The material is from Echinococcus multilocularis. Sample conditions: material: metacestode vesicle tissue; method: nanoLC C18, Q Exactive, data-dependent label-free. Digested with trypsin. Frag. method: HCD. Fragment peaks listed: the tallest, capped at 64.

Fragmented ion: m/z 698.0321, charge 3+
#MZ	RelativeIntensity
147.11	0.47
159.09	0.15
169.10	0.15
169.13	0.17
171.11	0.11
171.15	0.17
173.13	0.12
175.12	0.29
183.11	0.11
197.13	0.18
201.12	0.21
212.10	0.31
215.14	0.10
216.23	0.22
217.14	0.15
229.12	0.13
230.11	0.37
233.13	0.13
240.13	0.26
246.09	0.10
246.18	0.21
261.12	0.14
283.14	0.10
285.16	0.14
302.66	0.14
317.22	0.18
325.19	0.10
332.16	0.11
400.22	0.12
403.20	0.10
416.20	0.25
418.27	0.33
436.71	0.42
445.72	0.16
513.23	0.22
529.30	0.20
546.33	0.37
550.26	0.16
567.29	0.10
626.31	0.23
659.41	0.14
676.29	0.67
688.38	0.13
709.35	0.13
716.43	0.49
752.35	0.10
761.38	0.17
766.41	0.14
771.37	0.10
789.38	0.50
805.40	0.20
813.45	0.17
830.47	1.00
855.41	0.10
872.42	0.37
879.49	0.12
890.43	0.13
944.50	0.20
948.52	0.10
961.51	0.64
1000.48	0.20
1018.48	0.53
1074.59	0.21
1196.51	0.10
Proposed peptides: {"YPAASGELTQLMNGIQTAVK": 0.98}
Formula: C91H150N24O30S
Calculated monoisotopic mass: 2091.0670 Da
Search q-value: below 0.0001
Order not shown by the fragments: Y1-P2, S5-E7
Peak assignments: 147.11 y1, 246.18 y2, 317.22 y3, 418.27 y4, 546.33 y5, 659.41 y6, 716.43 y7, 830.47 y8, 961.51 y9, 1074.59 y10, 261.12 b2, 332.16 b3, 403.20 b4, 676.29 b7, 789.38 b8, 890.43 b9, 1018.48 b10, 201.12 y4-NH3++, 529.30 y5-NH3, 813.45 y8-NH3, 944.50 y9-NH3, 771.37 b8-H2O, 872.42 b9-H2O, 1000.48 b10-H2O, 233.13 a2, 761.38 a8, 169.10 int(PA), 171.11 int(GI), 197.13 int(LT-H2O), 212.10 int(TQ-H2O), 215.14 int(LT), 230.11 int(TQ), 240.13 int(PAA), 246.09 int(MN), 285.16 int(NGI), 400.22 int(GIQT), 513.23 int(PAASGE)